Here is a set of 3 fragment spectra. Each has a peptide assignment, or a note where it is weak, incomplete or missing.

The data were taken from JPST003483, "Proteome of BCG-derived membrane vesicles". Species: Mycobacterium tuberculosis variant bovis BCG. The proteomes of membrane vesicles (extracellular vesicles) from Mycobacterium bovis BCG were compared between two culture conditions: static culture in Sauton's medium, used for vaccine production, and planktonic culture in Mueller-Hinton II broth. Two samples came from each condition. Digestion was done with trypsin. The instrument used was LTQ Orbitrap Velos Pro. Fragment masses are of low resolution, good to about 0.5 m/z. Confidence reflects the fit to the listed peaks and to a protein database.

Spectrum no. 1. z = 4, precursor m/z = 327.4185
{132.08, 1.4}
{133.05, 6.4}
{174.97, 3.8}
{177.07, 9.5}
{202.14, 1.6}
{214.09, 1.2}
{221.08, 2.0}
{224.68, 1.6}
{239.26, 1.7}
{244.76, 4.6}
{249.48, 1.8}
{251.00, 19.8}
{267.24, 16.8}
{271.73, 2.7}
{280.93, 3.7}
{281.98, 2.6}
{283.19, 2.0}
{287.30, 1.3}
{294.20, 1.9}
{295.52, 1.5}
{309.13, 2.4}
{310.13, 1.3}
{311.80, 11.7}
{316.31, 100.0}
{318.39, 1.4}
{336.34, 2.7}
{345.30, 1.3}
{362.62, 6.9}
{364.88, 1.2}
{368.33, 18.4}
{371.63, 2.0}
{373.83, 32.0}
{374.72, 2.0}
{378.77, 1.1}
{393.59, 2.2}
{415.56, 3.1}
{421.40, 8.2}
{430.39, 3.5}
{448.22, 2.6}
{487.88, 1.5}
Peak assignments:
mz,ion
373.83,y6++
368.33,y9+++ +KDL
448.22,b3+ +[Carbamidomethyl]-FKD
421.40,y7-H2O++
316.31,b2-NH3+
177.07,a1+
Best candidate: [Carbamidomethyl]-FKDLGEEHFK [0.75]; or FK[Carbamidomethyl]DLGEEHFK [0.10]
Too few site-determining ions to place the modification firmly.

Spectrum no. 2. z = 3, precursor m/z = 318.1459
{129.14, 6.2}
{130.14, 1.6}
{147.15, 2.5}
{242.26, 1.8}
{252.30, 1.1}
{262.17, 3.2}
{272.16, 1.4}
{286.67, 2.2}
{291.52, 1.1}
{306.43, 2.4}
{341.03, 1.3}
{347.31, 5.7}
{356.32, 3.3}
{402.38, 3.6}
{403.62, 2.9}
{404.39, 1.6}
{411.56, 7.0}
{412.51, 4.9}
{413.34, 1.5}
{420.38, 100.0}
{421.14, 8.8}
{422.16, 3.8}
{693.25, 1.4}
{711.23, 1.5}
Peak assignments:
mz,ion
147.15,y1+ +K
262.17,y2+ +D
711.23,y5+ +EC[Carbamidomethyl]C[Carbamidomethyl]
356.32,y5++
420.38,y6++ +K
242.26,b2+ +LK
129.14,y1-H2O+
347.31,y5-H2O++
Best candidate: LKEC[Carbamidomethyl]C[Carbamidomethyl]DK [0.99]
Share of listed intensity explained: 73%

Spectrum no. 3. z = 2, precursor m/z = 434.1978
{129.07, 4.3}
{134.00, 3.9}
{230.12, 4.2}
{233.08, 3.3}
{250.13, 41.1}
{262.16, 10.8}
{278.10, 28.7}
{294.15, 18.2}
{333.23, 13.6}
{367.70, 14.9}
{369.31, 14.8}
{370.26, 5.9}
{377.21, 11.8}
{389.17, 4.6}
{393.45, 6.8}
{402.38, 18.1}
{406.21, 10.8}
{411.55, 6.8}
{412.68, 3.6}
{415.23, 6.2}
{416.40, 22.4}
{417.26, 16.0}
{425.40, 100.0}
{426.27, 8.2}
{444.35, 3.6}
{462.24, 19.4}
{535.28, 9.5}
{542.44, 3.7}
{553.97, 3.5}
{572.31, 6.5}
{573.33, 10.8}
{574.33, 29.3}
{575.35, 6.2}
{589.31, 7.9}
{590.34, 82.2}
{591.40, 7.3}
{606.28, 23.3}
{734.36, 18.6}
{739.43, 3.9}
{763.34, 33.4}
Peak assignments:
mz,ion
134.00,y1+ +D
262.16,y2+ +K
333.23,y3+ +A
462.24,y4+ +E
590.34,y5+ +Q
377.21,y6++ +Y
278.10,b2+ +NY
406.21,b3+ +Q
535.28,b4+ +E
606.28,b5+ +A
734.36,b6+ +K
367.70,b6++
444.35,y4-H2O+
572.31,y5-H2O+
573.33,y5-NH3+
389.17,b3-NH3+
589.31,b5-NH3+
250.13,a2+
425.40,prec-H2O++
591.40,y5+ iso1
Best candidate: NYQEAKD [0.99]
Share of listed intensity explained: 66%